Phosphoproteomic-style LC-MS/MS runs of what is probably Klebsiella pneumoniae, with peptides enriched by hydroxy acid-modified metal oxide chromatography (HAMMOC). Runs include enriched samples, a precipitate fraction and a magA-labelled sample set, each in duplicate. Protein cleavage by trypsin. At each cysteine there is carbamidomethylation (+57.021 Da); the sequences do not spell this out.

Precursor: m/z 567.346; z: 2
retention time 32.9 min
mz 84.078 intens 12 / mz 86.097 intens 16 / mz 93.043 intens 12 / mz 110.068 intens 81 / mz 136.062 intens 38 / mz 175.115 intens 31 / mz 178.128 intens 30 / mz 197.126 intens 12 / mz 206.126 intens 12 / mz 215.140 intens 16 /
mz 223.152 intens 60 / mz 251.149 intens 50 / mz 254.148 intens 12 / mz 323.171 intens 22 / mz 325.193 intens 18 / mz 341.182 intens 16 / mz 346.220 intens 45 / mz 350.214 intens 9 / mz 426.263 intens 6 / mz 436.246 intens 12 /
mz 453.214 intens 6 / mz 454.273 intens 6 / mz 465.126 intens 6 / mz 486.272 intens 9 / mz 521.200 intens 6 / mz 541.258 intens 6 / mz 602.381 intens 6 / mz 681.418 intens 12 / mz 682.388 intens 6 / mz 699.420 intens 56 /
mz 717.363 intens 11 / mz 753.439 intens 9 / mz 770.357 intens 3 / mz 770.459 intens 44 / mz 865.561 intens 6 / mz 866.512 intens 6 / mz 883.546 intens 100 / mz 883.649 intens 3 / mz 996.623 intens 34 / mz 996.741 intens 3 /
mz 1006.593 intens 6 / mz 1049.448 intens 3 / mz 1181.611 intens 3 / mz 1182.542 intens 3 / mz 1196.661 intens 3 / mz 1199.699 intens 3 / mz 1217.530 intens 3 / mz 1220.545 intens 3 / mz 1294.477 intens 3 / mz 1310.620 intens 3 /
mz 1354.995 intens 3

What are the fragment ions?
175.115 y1 +R | 602.381 y6 | 699.420 y7 +P | 350.214 y7++ | 770.459 y8 +A | 883.546 y9 +L | 996.623 y10 +L | 251.149 b2 +HL | 486.272 y5-NH3 | 681.418 y7-H2O | 682.388 y7-NH3 | 753.439 y8-NH3 | 866.512 y9-NH3 | 346.220 b3-H2O | 110.068 a1 | 223.152 a2 | 197.126 int PV | 254.148 int PVG | 325.193 int APVG | 341.182 int PVGS | 454.273 int PVGSI | 86.097 imm. L/I

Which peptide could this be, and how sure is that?
HLLAPVGSIAR (99%)

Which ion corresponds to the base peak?
m/z 883.546, ion y9, the last 9 residues (LAPVGSIAR), charge 1+.

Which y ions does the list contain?
y1, y6, y7, y8, y9 and y10.